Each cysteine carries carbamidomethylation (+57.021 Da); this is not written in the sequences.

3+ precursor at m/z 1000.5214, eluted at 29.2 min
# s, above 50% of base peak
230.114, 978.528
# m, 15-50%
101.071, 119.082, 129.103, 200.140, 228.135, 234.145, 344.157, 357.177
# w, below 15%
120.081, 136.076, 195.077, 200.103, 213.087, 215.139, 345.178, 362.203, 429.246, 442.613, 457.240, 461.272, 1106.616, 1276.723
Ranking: {"TQNIELTAQYDFADLGLKPSLGYVQSK": "90%"}
Modified residues: none
Elemental formula: C135H211N33O44
Bonds covered: 9 of 26
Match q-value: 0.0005
Measured neutral mass: 2998.542 Da
Residues whose order the peaks leave open: T1-Q2, E5-L15, G16-L17, P19-Y23, S26-K27
Matched peaks:
b2 230.114
y9 978.528
b3 344.157
y1-H2O 129.103
NI-CO internal 200.140
NI internal 228.135
imm(Q) 101.071
y2 234.145
NIE internal 357.177
y10 1106.616
y3-NH3 345.178
y12 1276.723
AQ internal 200.103
imm(F) 120.081
imm(Y) 136.076
y4 461.272
b2-NH3 213.087
y3 362.203
LT internal 215.139
a4 429.246
b4 457.240

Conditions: Peptides were generated by digestion with trypsin. The data come from Q Exactive.